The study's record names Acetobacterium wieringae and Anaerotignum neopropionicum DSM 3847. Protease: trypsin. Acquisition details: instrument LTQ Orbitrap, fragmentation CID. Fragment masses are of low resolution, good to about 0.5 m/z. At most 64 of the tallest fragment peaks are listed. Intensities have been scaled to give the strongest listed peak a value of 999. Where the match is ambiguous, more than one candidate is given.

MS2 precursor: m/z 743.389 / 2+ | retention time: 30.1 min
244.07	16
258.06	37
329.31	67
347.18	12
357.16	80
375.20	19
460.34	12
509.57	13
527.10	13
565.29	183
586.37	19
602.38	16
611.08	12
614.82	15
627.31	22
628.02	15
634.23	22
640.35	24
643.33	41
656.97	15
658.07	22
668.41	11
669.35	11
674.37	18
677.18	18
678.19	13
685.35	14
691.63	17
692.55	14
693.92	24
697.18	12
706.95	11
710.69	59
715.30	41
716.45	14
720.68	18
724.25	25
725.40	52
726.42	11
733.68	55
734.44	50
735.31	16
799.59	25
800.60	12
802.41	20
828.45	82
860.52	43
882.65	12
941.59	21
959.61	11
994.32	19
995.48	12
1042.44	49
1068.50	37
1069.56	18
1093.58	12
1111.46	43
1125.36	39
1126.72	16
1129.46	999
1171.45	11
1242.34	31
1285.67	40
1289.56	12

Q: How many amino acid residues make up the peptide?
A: Number of residues: 14.

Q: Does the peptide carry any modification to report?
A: No modification to report.

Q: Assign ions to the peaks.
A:
y_7	802.41
y_10	1129.46
y_10 2+	565.29
y_12	1285.67
y_12 2+	643.33
b_3	258.06
y_12-H2O 2+	634.23

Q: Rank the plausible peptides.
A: SIGVPTEEANIMPK (99%)